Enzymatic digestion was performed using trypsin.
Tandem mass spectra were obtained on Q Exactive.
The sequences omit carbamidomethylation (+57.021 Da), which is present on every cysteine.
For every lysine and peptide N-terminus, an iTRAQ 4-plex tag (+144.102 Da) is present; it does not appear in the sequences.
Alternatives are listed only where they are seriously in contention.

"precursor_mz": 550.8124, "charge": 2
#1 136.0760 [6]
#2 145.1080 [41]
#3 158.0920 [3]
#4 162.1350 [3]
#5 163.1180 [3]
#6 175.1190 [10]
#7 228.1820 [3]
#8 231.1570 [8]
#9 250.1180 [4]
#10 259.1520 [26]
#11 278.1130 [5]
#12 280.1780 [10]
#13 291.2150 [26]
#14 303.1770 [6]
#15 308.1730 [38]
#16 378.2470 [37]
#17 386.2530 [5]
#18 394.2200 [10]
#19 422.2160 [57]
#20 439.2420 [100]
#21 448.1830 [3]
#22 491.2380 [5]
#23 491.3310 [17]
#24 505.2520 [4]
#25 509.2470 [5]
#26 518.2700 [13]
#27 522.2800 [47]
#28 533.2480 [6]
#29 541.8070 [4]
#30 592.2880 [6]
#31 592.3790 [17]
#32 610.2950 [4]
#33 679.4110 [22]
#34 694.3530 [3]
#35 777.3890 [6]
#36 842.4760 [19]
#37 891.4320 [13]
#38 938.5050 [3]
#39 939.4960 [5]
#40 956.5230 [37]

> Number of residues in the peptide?
7 amino acid residues.

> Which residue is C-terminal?
It is lysine (K).

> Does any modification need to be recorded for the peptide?
Negative.

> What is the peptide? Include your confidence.
NYSTLSK
Est. probability: 99%

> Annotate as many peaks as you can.
136.08: imm(Y), 145.11: tag ion, 231.16: a1, 259.15: b1, 291.22: y1, 378.25: y2, 394.22: a2, 422.22: b2, 491.24: b3-H2O, 491.33: y3, 509.25: b3, 541.81: precursor-H2O(2+), 592.29: b4-H2O, 592.38: y4, 610.30: b4, 679.41: y5, 842.48: y6

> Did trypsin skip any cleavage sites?
No missed sites.